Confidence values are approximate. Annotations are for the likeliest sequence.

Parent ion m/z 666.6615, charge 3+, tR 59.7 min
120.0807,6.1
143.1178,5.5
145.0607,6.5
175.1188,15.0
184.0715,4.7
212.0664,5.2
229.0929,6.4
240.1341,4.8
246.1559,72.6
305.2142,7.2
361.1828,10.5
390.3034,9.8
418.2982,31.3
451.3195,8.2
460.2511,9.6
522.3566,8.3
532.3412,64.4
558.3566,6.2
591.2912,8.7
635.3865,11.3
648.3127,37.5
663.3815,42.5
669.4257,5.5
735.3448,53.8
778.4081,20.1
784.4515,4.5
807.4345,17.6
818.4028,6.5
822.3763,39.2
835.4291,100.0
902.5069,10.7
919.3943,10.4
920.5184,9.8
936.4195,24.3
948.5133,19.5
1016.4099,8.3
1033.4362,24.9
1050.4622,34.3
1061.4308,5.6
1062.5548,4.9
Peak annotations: 175.1188 [y1]; 246.1559 [y2]; 361.1828 [y3]; 460.2511 [y4]; 591.2912 [y5]; 648.3127 [y6]; 735.3448 [y7]; 822.3763 [y8]; 936.4195 [y9]; 1050.4622 [y10]; 418.2982 [b1]; 532.3412 [b2]; 663.3815 [b3]; 778.4081 [b4]; 835.4291 [b5]; 948.5133 [b6]; 1062.5548 [b7]; 919.3943 [y9-NH3]; 1033.4362 [y10-NH3]; 818.4028 [b5-NH3]; 390.3034 [a1]; 635.3865 [a3]; 807.4345 [a5]; 920.5184 [a6]; 145.0607 [int. SG]; 229.0929 [int. NN]; 305.2142 [cleaved tag]
ID: (tmtpro)-INMN(deam)GINNSSGMVDAR (prob. 0.99)
Mods: a TMTpro tag on the N-terminus and deamidation on N4
Molecular formula: C74[13C]7H137N23[15N]2O29S2
Theoretical neutral mass: 1996.9631 Da
Precursor error: -0.2 ppm
Share of listed intensity explained: 89%
Cleavages seen: 15 of 15
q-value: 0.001
Source protein: Ubiquitin-conjugating enzyme E2 variant 2 (Ube2v2, Q7M767)
Protein positions: 86-101
Organism: Rattus norvegicus
Order taken from the database: none

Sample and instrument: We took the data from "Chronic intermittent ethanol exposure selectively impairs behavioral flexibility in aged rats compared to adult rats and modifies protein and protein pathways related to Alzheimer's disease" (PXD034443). Source species: Rattus norvegicus. Proteolytic enzyme: trypsin. For these measurements the instrument was Q Exactive HF.